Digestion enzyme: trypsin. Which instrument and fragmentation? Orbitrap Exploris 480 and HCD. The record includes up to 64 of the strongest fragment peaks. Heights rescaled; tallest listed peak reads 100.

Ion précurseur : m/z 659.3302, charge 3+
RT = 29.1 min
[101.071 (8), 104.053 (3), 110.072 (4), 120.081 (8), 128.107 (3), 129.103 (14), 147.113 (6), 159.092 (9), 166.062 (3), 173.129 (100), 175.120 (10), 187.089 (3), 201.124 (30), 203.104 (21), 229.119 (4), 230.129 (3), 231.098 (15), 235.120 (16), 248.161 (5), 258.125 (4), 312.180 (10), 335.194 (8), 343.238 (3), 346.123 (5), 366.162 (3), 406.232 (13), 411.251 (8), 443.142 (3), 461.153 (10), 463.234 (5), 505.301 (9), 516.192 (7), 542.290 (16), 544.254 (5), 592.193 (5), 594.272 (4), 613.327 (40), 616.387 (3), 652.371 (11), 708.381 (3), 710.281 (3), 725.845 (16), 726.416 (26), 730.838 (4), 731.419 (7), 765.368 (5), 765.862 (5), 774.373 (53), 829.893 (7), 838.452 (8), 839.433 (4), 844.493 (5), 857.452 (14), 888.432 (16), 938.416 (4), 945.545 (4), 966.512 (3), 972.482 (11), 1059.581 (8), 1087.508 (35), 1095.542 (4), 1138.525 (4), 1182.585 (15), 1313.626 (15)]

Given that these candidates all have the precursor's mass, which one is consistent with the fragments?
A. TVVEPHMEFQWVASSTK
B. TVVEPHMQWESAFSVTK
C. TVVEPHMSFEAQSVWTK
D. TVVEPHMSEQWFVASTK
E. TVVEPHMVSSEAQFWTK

D, that is, TVVEPHMSEQWFVASTK.

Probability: 99%
Fragment annotation: 101.071 -> imm. Q; 104.053 -> imm. M; 110.072 -> imm. H; 120.081 -> imm. F; 129.103 -> y1-H2O; 147.113 -> y1; 173.129 -> a2; 201.124 -> b2; 229.119 -> internal-VE; 235.120 -> internal-PH; 248.161 -> y2; 335.194 -> y3; 366.162 -> internal-PHM; 406.232 -> y4; 463.234 -> internal-VEPH; 505.301 -> y5; 652.371 -> y6; 725.845 -> y12++; 765.368 -> y13-H2O++; 765.862 -> y13-NH3++; 774.373 -> y13++; 829.893 -> y14-H2O++; 838.452 -> y7; 888.432 -> y15++; 966.512 -> y8; 1095.542 -> y9; 1138.525 -> b10; 1182.585 -> y10; 1313.626 -> y11